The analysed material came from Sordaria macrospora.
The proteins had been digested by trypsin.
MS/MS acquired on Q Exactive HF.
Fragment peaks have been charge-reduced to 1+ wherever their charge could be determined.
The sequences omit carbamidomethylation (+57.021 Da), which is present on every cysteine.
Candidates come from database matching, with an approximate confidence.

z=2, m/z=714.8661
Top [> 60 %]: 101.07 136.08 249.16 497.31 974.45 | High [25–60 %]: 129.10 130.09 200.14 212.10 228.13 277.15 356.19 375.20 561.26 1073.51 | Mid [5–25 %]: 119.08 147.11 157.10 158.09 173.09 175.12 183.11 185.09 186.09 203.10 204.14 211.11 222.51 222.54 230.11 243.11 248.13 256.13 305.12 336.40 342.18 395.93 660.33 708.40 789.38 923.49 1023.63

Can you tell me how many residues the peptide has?
Residue count: 13.

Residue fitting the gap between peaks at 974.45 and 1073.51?
Observed difference: 99.06. Matching residue: valine (V). Residue mass: 99.07.

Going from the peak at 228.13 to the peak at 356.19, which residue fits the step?
The gap comes to 128.06. The residue that fits is glutamine (Q), residue mass 128.06.

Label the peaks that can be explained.
y1 +R at 175.12 | y3 +AE at 375.20 | y5 +AD at 561.26 | y6 +V at 660.33 | y7 +E at 789.38 | y9 +NA at 974.45 | y10 +V at 1073.51 | b2 +LN at 228.13 | b3 +Q at 356.19 | y1-NH3 at 158.09 | b2-NH3 at 211.11 | a2 at 200.14 | internal NQV at 342.18 | immonium Q at 101.07

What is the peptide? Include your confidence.
#1 LNQVNAEVADAER (90%)